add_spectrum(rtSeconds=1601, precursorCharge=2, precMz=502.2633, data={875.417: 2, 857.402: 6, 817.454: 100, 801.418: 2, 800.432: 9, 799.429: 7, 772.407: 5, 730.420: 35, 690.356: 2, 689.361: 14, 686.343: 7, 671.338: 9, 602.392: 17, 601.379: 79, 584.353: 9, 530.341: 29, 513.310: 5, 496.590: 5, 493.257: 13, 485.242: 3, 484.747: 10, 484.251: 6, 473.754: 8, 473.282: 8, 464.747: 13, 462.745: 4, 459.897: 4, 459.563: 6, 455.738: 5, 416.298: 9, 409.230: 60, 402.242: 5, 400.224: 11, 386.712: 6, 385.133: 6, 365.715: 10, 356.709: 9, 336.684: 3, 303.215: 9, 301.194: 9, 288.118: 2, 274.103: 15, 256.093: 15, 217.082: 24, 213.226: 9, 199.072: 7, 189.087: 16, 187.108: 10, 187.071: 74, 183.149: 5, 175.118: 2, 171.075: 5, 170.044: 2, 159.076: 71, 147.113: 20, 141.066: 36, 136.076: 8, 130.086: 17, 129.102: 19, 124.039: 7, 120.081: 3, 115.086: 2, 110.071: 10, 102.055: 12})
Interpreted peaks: 102.055 (imm. E) | 129.102 (y1-H2O) | 130.086 (y1-NH3) | 147.113 (y1) | 159.076 (a2) | 187.071 (b2) | 189.087 (internal ES-CO) | 199.072 (internal ES-H2O) | 217.082 (internal ES) | 256.093 (b3-H2O) | 274.103 (b3) | 288.118 (internal SEA) | 301.194 (y5^2) | 303.215 (y2) | 356.709 (y6-H2O^2) | 365.715 (y6^2) | 385.133 (b4-H2O) | 400.224 (y7-H2O^2) | 409.230 (y7^2) | 416.298 (y3) | 464.747 (y8-H2O^2) | 473.754 (y8^2) | 493.257 (p-H2O^2) | 513.310 (y4-NH3) | 530.341 (y4) | 584.353 (y5-NH3) | 601.379 (y5) | 730.420 (y6) | 800.432 (y7-NH3) | 817.454 (y7)
Top hit: GESEANIRK, 0.99
Modifications: none
Chemical formula: C40H70N14O16
Theoretical neutral mass: 1002.5094 Da
Precursor mass error: +2.6 ppm
Intensity explained: 75%
Taxon: Mus musculus
Observed mass: 1002.512 Da
Termini: one end was not made by the enzyme
Order not shown by the fragments: none

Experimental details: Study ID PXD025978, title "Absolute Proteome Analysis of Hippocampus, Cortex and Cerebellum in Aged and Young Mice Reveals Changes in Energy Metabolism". organism=Mus musculus. Sample conditions: strain: C57BL/10J; extract: SDS lysate, MED FASP LysC and trypsin digest. The peptides come from proteins digested with trypsin. Instrument: Q Exactive HF, HCD.